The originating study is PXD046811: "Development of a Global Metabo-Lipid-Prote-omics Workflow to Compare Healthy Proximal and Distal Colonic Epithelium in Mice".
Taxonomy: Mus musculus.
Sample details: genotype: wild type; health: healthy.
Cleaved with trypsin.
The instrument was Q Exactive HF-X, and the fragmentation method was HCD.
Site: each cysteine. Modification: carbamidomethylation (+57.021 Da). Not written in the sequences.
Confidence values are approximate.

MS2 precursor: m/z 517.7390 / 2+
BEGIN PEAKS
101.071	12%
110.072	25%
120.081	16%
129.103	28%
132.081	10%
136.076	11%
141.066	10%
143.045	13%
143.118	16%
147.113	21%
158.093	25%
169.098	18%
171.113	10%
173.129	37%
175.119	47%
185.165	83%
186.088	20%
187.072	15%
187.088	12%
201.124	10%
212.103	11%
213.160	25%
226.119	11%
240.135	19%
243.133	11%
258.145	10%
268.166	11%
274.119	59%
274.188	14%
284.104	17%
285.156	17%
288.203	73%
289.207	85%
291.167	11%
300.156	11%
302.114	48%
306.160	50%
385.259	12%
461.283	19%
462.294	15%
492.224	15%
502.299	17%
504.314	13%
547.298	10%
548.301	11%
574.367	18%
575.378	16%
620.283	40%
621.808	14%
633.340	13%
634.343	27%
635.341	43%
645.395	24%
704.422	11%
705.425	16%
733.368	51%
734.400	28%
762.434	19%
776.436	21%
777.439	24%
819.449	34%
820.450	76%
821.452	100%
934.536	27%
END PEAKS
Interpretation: DWLQADMR
How sure: 99%
Also possible: none
PTMs: none | Molecular formula: C44H67N13O14S | Mass error: -1.6 ppm | Bond coverage: 5 of 7 | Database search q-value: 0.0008 | From protein: Solute carrier family 12 member 2 (Slc12a2, P55012) | Protein's organism: Mus musculus | Observed mass: 1033.463 Da | Order not shown by the fragments: D1-W2, A5-D6
What each peak is:
175.119  y1 +R
306.160  y2 +M
492.224  y4 +AD
620.283  y5 +Q
733.368  y6 +L
302.114  b2 +DW
158.093  y1-NH3
284.104  b2-H2O
274.119  a2
101.071  Q immonium
Apparently also in the isolation window: GSIMALAVGSK [z=2] - y1 147.113, b3 258.145, y3 291.167, y7 645.395, y8 776.436